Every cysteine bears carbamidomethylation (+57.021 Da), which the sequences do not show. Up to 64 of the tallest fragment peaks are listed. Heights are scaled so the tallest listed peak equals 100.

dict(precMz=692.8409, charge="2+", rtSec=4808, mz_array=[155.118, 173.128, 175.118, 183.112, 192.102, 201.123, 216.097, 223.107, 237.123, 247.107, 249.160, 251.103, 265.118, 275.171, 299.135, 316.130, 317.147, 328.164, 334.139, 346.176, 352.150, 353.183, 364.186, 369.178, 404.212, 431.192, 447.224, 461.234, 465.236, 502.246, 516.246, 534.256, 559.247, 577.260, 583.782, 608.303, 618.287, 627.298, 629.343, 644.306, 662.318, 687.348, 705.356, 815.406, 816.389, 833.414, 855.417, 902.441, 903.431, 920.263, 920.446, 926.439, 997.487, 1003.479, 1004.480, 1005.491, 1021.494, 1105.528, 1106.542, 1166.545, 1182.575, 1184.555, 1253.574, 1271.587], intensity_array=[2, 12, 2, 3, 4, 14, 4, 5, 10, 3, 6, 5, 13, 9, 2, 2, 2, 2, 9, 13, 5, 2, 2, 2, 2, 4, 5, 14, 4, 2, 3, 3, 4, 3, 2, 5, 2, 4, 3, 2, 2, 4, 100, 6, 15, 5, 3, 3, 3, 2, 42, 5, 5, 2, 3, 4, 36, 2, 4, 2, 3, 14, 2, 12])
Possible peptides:
- LSYTSQPFGEGAK | 99%
Mods: none | Chemical formula: C62H93N15O21 | Calculated mass: 1383.6670 Da | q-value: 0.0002 | Protein: Porin (aq_1862, O67714) | Position in protein: 243-255 | Stretches of unproven order: G11-K13
Fragment ions: y3 = 275.171; y4 = 404.212; y5 = 461.234; y6 = 608.303; y7 = 705.356; y7++ = 353.183; y8 = 833.414; y9 = 920.446; y10 = 1021.494; y11 = 1184.555; y12 = 1271.587; b2 = 201.123; b3 = 364.186; b4 = 465.236; y7-H2O = 687.348; y8-H2O = 815.406; y8-NH3 = 816.389; y9-H2O = 902.441; y10-H2O = 1003.479; y10-H2O++ = 502.246; y11-H2O = 1166.545; y11-H2O++ = 583.782; y12-H2O = 1253.574; y12-H2O++ = 627.298; b2-H2O = 183.112; b3-H2O = 346.176; b4-H2O = 447.224; b5-H2O = 534.256; b6-H2O = 662.318; a2 = 173.128; internal-SQ = 216.097; internal-SY-CO = 223.107; internal-YT-CO = 237.123; internal-YT-H2O = 247.107; internal-SY = 251.103; internal-YT = 265.118; internal-TSQ-H2O = 299.135; internal-FGE-H2O = 316.130; internal-TSQ = 317.147; internal-FGE = 334.139; internal-SYT = 352.150; internal-PFGE = 431.192; internal-PFGEGA = 559.247

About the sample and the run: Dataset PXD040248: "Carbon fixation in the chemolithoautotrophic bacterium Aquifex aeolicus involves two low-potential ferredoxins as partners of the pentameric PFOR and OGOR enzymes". Taxon: Aquifex aeolicus. Sample details: strain: VF5; material: cells; medium: SME mineral medium with thiosulfate under H2/CO2; time: late exponential phase; extract: total protein extract (5% SDS), S-Trap digestion. Proteins were cut into peptides with trypsin. Mass spectrometer Q Exactive, fragmentation HCD.